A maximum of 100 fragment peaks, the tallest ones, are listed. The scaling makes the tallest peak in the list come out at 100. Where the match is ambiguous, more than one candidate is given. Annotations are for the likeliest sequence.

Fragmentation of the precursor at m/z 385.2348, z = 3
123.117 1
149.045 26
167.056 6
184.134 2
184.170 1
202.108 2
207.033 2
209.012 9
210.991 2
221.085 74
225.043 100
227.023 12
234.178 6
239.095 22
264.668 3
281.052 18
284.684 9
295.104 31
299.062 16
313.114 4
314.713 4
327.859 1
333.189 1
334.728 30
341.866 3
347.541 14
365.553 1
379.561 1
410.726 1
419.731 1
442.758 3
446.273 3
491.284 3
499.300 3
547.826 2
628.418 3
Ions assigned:
379.561	precursor-NH3+++
446.273	y4
499.300	y9++
Candidate: RPRAQVRSAL
Certainty: low
Lower-ranked matches: none found
Measured neutral mass: 1152.683 Da

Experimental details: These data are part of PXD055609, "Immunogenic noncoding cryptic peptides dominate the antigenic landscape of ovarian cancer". Organism(s): Homo sapiens. Tumor tissue or ascites cells lysed in detergent buffer, precleared on Protein A-Sepharose, HLA class I-peptide complexes immunoaffinity-enriched, peptides eluted with 1% TFA and C18 stage-tip purified; LC-MS/MS on Orbitrap Eclipse, searched against RNA-seq-derived noncoding database. Conditions of this sample: clinical group: metastatic ovarian cancer; extract: HLA class I immunopeptidome. Protease treatment was omitted before the peptides were measured. Fragmentation was carried out by HCD, with Orbitrap Eclipse as the instrument.